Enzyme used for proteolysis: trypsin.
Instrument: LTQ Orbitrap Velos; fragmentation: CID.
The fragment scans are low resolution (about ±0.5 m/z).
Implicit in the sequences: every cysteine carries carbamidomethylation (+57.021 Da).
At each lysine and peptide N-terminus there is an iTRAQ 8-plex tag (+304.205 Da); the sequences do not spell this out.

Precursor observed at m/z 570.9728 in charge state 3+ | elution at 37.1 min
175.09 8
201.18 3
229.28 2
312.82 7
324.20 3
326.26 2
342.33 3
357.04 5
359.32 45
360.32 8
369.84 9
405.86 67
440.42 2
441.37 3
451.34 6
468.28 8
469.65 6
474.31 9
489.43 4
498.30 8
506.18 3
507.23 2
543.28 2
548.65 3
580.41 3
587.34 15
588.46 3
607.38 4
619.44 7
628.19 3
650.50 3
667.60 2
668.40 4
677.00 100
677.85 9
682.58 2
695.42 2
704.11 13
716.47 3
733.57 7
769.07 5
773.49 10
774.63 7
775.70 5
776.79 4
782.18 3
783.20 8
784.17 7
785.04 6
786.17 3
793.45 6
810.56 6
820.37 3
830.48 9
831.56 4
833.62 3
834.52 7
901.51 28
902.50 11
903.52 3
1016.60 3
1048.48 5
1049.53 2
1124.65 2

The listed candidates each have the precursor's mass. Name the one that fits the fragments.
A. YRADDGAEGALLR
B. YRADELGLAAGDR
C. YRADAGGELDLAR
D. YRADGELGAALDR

The answer is YRADAGGELDLAR, option C.

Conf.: near certain, 99%
Peak labels:
175.09: y1
359.32: y3
360.32: y3 13C
405.86: b4++
440.42: a1
451.34: y9++
468.28: b1
474.31: y4
498.30: b7++
587.34: y5
588.46: y5 13C
607.38: b2-NH3
619.44: b9++
677.00: b10++
695.42: b3
716.47: y6
733.57: b11++
769.07: b12++
773.49: y7
793.45: b4-NH3
810.56: b4
830.48: y8
831.56: y8 13C
901.51: y9
902.50: y9 13C
1016.60: y10
1124.65: b8